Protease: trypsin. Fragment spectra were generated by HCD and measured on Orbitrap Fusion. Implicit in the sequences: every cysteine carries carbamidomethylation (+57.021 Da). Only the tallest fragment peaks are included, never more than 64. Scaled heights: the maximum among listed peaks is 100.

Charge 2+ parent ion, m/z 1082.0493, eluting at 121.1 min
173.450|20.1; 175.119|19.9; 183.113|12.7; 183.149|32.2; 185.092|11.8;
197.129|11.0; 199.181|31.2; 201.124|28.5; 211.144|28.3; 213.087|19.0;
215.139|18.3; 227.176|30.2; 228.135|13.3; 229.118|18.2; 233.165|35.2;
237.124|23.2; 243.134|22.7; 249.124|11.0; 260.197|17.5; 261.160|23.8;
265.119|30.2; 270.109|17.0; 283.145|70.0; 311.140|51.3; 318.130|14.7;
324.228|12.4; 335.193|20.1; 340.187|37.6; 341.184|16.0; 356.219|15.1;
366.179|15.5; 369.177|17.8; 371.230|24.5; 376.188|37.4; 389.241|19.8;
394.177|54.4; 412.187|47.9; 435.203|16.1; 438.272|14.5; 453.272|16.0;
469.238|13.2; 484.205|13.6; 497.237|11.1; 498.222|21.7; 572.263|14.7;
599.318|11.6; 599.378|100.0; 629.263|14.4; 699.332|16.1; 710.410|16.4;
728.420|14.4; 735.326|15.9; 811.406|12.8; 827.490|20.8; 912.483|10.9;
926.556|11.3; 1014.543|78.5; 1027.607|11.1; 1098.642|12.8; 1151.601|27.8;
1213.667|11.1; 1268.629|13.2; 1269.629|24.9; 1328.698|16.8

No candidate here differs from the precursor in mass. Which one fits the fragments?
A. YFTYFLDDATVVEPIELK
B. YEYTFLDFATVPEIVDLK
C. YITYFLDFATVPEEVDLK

Select A (YFTYFLDDATVVEPIELK). Series b and y, matched ions: 12 for A, 1 for B and 1 for C.

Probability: 99%
What each peak is:
599.378	y5
283.145	a2
394.177	b3-H2O
311.140	b2
412.187	b3
340.187	int(EPI)
376.188	int(FLD)
371.230	y3-H2O
827.490	y7
389.241	y3
260.197	y2
1328.698	y12
710.410	y6-H2O
453.272	int(PIEL)
356.219	int(IEL)
728.420	y6
1098.642	y10
926.556	y8
1027.607	y9
1213.667	y11